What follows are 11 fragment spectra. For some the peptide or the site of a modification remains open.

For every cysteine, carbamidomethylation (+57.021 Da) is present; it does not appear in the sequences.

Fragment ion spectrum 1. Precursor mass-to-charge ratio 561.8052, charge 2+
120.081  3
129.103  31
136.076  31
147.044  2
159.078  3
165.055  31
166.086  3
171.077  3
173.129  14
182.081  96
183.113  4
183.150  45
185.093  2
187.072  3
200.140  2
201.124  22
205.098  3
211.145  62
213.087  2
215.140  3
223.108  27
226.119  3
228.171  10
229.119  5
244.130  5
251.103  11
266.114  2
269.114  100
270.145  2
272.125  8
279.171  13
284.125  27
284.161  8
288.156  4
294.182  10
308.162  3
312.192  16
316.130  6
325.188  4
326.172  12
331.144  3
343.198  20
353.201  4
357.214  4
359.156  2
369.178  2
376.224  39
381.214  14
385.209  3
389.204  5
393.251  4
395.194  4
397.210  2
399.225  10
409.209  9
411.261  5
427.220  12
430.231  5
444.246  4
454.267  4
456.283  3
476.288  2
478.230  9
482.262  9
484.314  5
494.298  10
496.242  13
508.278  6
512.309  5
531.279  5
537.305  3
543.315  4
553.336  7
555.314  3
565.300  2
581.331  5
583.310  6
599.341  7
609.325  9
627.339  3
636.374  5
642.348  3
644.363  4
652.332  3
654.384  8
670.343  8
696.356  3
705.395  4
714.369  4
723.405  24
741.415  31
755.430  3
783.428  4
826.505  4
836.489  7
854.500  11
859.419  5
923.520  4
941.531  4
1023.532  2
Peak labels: {"182.081": "y1 +Y", "269.114": "y2 +S", "1023.532": "y9", "228.171": "b2 +VK", "343.198": "b3 +D", "553.336": "b5 +PL", "654.384": "b6 +T", "741.415": "b7 +S", "854.500": "b8 +I", "941.531": "b9 +S", "251.103": "y2-H2O", "211.145": "b2-NH3", "325.188": "b3-H2O", "326.172": "b3-NH3", "636.374": "b6-H2O", "723.405": "b7-H2O", "836.489": "b8-H2O", "923.520": "b9-H2O", "826.505": "a8", "173.129": "SI-CO internal", "183.113": "SI-H2O internal", "185.093": "DP-CO internal", "201.124": "SI internal", "213.087": "DP internal", "215.140": "LT internal", "244.130": "KD internal", "270.145": "SIS-H2O internal", "288.156": "SIS internal", "294.182": "PLT-H2O internal", "312.192": "PLT internal", "389.204": "TSIS internal", "399.225": "PLTS internal", "427.220": "DPLT internal", "454.267": "KDPL internal", "512.309": "PLTSI internal", "599.341": "PLTSIS internal", "136.076": "Y immonium"}
Peptide call: VKDPLTSISY
Chance of being right: 99%
Calculated mass: 1121.5968 Da; Protein: Delta(12) fatty acid desaturase fat-2 (fat-2, G5EGA5); Position in protein: 38-47; Protein's organism: Caenorhabditis elegans; Observed mass: 1121.596 Da

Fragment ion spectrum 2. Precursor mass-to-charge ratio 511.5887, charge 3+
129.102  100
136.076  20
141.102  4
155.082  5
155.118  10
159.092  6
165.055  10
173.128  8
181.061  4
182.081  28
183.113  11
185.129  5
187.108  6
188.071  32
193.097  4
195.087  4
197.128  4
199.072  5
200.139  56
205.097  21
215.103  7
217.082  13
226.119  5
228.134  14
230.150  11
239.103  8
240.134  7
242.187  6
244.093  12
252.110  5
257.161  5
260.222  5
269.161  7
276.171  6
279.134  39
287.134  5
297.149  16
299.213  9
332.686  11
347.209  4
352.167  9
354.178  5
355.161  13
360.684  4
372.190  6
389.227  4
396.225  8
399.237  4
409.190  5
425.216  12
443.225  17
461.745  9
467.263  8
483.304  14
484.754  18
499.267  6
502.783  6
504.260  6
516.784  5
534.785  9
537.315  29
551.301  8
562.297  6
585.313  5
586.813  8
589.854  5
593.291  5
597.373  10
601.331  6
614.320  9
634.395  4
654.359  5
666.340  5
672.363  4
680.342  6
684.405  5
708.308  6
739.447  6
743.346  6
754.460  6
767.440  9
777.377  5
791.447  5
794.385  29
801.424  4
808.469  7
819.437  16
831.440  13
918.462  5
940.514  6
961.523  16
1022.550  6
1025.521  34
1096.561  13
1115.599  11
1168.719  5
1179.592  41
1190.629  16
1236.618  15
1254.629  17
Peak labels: {"182.081": "y1 +Y", "279.134": "y2 +P", "597.373": "b5", "684.405": "b6 +S", "831.440": "b7 +M(ox)", "484.754": "b8++ +H", "1025.521": "b9 +G", "1096.561": "b10 +A", "1254.629": "b12 +TG", "767.440": "b7-CH4SO", "961.523": "b9-CH4SO", "504.260": "b9-H2O++", "1179.592": "b11-H2O", "1190.629": "b12-CH4SO", "1236.618": "b12-H2O", "287.134": "GATG internal", "136.076": "Y immonium"}
Peptide call: RVLLDSM(ox)HGATGPY
Chance of being right: 98%
Calculated mass: 1531.7453 Da; Protein: phosphoglucomutase (alpha-D-glucose-1,6-bisphosphate-dependent) (pgm-1, Q21742); Position in protein: 225-238; Protein's organism: Caenorhabditis elegans; Observed mass: 1531.744 Da

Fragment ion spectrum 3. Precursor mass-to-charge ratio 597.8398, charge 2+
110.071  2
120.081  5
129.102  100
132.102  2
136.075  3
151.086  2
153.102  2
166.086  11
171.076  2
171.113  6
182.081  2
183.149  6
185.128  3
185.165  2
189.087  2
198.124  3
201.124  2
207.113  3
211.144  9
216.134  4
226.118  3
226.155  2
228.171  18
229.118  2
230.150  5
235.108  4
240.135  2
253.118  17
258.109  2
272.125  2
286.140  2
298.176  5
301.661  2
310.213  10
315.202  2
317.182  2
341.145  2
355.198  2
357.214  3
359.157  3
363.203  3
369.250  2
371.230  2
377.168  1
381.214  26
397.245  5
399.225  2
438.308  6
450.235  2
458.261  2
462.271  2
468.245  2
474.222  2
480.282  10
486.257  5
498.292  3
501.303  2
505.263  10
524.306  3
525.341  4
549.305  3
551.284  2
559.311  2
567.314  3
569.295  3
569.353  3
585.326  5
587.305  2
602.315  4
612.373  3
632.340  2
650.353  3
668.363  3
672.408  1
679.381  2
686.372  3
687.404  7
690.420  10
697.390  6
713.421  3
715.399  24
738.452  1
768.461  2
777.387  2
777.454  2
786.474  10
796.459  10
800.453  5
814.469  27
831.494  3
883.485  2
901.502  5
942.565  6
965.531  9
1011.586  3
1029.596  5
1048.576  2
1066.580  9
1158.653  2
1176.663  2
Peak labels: {"166.086": "y1 +F", "253.118": "y2 +S", "381.214": "y3 +K", "480.282": "y4 +V", "690.420": "y6 +PI", "777.454": "y7 +S", "965.531": "y9 +ST", "1066.580": "y10 +T", "230.150": "b2 +KT", "317.182": "b3 +S", "505.263": "b5 +TS", "602.315": "b6 +P", "301.661": "b6++", "715.399": "b7 +I", "814.469": "b8 +V", "942.565": "b9 +K", "1029.596": "b10 +S", "235.108": "y2-H2O", "363.203": "y3-H2O", "462.271": "y4-H2O", "672.408": "y6-H2O", "1048.576": "y10-H2O", "697.390": "b7-H2O", "796.459": "b8-H2O", "399.225": "b8-NH3++", "1011.586": "b10-H2O", "687.404": "a7", "786.474": "a8", "286.140": "TSP internal", "298.176": "SPI internal", "310.213": "PIV internal", "315.202": "VKS internal", "377.168": "TSTS internal", "397.245": "SPIV internal", "438.308": "PIVK internal", "525.341": "PIVKS internal", "120.081": "F immonium"}
Peptide call: KTSTSPIVKSF
Chance of being right: 90%
Calculated mass: 1193.6656 Da; Observed mass: 1193.665 Da

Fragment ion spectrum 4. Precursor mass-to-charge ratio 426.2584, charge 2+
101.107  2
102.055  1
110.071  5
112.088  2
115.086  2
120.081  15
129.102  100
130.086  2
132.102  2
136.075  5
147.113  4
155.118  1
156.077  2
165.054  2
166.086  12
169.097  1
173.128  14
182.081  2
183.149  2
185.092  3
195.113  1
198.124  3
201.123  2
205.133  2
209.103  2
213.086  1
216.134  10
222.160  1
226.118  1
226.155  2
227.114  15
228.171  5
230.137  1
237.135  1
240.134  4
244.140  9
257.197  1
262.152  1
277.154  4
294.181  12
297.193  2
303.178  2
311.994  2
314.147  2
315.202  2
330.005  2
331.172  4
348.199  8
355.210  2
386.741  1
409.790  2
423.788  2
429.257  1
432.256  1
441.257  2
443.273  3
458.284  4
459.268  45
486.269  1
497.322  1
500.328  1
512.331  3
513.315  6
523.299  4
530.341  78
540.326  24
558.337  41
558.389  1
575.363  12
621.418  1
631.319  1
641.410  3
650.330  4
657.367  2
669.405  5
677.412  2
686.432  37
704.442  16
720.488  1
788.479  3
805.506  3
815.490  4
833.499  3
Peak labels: {"166.086": "y1 +F", "294.181": "y2 +K", "244.140": "b2 +SR", "331.172": "b3 +S", "459.268": "b4 +K", "230.137": "b4++", "558.337": "b5 +V", "686.432": "b6 +K", "277.154": "y2-NH3", "227.114": "b2-NH3", "314.147": "b3-NH3", "441.257": "b4-H2O", "540.326": "b5-H2O", "669.405": "b6-NH3", "303.178": "a3", "530.341": "a5", "297.193": "SKV-H2O internal", "315.202": "SKV internal", "101.107": "K immonium", "112.088": "R-NH3 immonium", "120.081": "F immonium"}
Peptide call: SRSKVKF
Chance of being right: 85%
Calculated mass: 850.5025 Da; Protein: Nucleolar protein 56 (nol-56, Q21276); Position in protein: 156-162; Protein's organism: Caenorhabditis elegans; Observed mass: 850.502 Da

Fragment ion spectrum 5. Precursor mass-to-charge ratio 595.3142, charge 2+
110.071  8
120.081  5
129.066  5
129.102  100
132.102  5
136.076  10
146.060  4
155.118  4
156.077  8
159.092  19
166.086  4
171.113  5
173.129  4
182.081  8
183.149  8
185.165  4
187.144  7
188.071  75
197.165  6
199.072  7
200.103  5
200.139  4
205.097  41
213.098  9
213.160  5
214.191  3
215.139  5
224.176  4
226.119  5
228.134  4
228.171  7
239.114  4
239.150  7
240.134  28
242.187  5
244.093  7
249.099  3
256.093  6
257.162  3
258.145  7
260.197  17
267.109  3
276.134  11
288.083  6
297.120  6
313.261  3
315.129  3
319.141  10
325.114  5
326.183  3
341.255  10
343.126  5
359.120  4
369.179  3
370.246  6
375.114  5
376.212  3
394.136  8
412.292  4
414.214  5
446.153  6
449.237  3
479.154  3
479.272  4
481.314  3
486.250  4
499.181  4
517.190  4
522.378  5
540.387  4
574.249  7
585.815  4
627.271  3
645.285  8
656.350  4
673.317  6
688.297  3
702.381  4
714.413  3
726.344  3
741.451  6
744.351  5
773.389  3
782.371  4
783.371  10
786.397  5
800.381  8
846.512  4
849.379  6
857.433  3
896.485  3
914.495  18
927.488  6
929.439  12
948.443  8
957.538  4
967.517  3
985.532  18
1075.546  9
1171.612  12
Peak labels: none made
Peptide call: not identified
Observed mass: 1188.614 Da

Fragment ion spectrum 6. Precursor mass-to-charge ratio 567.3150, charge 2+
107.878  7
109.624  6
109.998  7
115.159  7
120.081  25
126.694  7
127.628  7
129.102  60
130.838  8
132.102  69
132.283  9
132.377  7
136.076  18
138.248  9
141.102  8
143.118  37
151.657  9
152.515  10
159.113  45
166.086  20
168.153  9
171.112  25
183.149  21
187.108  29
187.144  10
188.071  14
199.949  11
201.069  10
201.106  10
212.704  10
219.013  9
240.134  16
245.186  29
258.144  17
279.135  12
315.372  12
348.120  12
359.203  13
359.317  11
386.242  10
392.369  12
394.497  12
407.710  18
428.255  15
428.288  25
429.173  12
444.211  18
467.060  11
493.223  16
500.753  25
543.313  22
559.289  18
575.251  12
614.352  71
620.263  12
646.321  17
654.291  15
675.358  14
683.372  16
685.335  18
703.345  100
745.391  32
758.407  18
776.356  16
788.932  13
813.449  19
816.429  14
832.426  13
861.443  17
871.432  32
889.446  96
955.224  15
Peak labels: {"132.102": "y1 +L", "245.186": "y2 +I", "187.108": "b2 +SV", "428.288": "b4 +KL", "543.313": "b5 +D", "614.352": "b6 +A", "745.391": "b7 +M", "832.426": "b8 +S", "889.446": "b9 +G", "407.710": "b8-H2O++", "871.432": "b9-H2O", "159.113": "a2", "240.134": "SGI-H2O internal", "258.144": "SGI internal"}
Peptide call: SVKLDAMSGIL
Chance of being right: 99%
Calculated mass: 1132.6162 Da; Protein: Cytochrome c oxidase subunit 2 (ctc-2, P24894); Position in protein: 172-182; Protein's organism: Caenorhabditis elegans; Observed mass: 1132.615 Da

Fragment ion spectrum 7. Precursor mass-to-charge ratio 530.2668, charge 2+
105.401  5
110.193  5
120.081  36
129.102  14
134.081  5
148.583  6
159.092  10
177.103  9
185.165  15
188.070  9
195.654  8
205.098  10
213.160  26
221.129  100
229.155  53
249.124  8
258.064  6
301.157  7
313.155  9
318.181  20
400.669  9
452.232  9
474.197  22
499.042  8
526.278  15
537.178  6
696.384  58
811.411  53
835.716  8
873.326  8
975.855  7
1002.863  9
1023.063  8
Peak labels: {"313.155": "y2 +FF", "526.278": "y4 +GR", "696.384": "y6 +GI", "811.411": "y7 +D", "249.124": "b2 +TF", "452.232": "y3-NH3", "221.129": "a2", "120.081": "F immonium"}
Peptide call: TFDGIGRFF
Chance of being right: 85%
Calculated mass: 1058.5185 Da; Protein: V-type proton ATPase 116 kDa subunit a 2 (vha-5, G5EEK9); Position in protein: 314-322; Protein's organism: Caenorhabditis elegans; Observed mass: 1058.519 Da

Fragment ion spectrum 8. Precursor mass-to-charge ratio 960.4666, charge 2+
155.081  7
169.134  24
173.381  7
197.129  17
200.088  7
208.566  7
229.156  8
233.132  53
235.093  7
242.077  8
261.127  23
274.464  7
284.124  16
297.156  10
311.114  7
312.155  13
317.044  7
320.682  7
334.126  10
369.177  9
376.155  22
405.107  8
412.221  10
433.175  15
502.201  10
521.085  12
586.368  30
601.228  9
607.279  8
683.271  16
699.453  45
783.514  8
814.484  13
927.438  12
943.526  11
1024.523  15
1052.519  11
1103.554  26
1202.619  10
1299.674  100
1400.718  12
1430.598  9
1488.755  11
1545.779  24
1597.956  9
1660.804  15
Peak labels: {"586.368": "y5", "699.453": "y6 +I", "814.484": "y7 +D", "943.526": "y8 +E", "1103.554": "y9 +C", "1202.619": "y10 +V", "1299.674": "y11 +P", "1400.718": "y12 +T", "261.127": "b2 +M(ox)L", "376.155": "b3 +D", "433.175": "b4 +G", "197.129": "b2-CH4SO", "312.155": "b3-CH4SO", "369.177": "b4-CH4SO", "502.201": "b5-H2O", "233.132": "a2", "405.107": "CED internal", "601.228": "PVCED internal"}
Peptide call: M(ox)LDGSTPVCEDIGRQLL
Chance of being right: 99%
Calculated mass: 1918.9128 Da; Protein: Mitochondrial-processing peptidase subunit beta (mppb-1, Q23295); Position in protein: 381-397; Protein's organism: Caenorhabditis elegans; Observed mass: 1918.919 Da

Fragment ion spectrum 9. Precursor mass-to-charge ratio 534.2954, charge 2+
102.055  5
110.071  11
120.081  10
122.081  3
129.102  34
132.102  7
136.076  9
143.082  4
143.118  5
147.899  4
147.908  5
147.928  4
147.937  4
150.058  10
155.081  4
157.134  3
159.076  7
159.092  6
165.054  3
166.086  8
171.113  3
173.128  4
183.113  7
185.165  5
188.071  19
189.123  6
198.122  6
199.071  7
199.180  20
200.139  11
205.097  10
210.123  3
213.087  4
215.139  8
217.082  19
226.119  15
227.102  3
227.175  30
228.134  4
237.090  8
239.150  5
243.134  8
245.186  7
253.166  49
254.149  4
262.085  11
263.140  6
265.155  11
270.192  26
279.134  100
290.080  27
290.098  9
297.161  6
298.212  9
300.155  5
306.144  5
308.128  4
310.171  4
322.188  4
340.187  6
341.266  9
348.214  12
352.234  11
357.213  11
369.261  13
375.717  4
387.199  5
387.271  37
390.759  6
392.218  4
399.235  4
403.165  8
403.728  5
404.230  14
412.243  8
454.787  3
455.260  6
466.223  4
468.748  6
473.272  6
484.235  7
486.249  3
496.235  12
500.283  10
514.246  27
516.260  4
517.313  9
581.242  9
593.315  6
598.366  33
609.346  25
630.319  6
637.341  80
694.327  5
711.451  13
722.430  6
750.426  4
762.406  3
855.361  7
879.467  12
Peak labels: {"132.102": "y1 +L", "189.123": "y2 +G", "270.192": "b2 +RL", "399.235": "b3 +E", "500.283": "b4 +T", "637.341": "b5 +H", "750.426": "b6 +I", "375.717": "b6++", "879.467": "b7 +E", "468.748": "b8++ +G", "171.113": "y2-H2O", "300.155": "y3-H2O", "253.166": "b2-NH3", "310.171": "b5-H2O++", "609.346": "a5", "722.430": "a6", "102.055": "E immonium", "110.071": "H immonium"}
Peptide call: RLETHIEGL
Chance of being right: 95%
Calculated mass: 1066.5771 Da; Protein: Nuclear pore complex protein Nup85 (npp-2, Q22078); Position in protein: 384-392; Protein's organism: Caenorhabditis elegans; Observed mass: 1066.576 Da

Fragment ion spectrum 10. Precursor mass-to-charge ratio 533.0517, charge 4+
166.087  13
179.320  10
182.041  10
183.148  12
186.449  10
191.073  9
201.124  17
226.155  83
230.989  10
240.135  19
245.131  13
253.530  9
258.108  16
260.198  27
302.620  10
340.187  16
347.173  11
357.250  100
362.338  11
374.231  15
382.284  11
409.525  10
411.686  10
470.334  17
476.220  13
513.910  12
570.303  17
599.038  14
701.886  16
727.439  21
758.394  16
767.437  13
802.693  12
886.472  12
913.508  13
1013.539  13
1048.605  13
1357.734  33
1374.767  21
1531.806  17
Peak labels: {"260.198": "y2 +KL", "357.250": "y3 +P", "470.334": "y4 +L", "727.439": "y6 +EQ", "913.508": "b8", "701.886": "b12++", "1531.806": "b13 +E", "240.135": "b2-H2O", "340.187": "b3-NH3", "767.437": "b7-NH3", "570.303": "b10-NH3++"}
Peptide call: KEVKIDAEKDFVEQLPKL
Chance of being right: 90%
Calculated mass: 2128.1780 Da; Protein: U3 small nucleolar RNA-associated protein 13 C-terminal domain-containing protein (CELE_Y53C12B.1, O18215); Position in protein: 450-467; Protein's organism: Caenorhabditis elegans; Observed mass: 2128.178 Da

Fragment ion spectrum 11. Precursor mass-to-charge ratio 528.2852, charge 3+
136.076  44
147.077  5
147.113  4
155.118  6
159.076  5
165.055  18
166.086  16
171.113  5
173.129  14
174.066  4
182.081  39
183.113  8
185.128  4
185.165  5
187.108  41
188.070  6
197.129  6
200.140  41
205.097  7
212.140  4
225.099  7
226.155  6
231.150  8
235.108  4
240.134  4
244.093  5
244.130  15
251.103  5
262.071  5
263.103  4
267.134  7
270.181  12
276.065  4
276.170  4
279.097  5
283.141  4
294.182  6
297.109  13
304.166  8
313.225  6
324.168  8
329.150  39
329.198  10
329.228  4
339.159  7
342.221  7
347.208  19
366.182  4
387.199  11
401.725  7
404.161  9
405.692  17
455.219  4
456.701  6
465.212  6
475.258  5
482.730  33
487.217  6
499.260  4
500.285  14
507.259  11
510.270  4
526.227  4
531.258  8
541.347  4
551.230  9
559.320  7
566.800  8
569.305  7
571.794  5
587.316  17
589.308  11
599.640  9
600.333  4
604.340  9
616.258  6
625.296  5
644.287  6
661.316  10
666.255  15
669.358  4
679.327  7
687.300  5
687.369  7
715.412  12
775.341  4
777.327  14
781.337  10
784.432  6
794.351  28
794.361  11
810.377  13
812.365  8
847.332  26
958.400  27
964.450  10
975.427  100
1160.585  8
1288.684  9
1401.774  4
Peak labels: {"182.081": "y1 +Y", "387.199": "b3 +RTE", "500.285": "b4 +I", "587.316": "b5 +S", "715.412": "b6 +K", "401.725": "b7++ +S", "1160.585": "b11", "1288.684": "b12 +K", "1401.774": "b13 +L", "569.305": "b5-H2O", "784.432": "b7-H2O", "571.794": "b11-H2O++", "559.320": "a5", "136.076": "Y immonium"}
Peptide call: RTEISKSASEAKLY
Chance of being right: 98%
Calculated mass: 1581.8362 Da; Protein: serine--tRNA ligase (sars-2, G5EF77); Position in protein: 271-284; Protein's organism: Caenorhabditis elegans; Observed mass: 1581.834 Da

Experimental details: Sample origin: Caenorhabditis elegans. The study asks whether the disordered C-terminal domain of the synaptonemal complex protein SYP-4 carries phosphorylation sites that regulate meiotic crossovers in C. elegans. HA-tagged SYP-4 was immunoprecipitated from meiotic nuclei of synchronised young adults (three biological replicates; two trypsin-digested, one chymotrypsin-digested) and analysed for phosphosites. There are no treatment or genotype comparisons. Protein cleavage by chymotrypsin.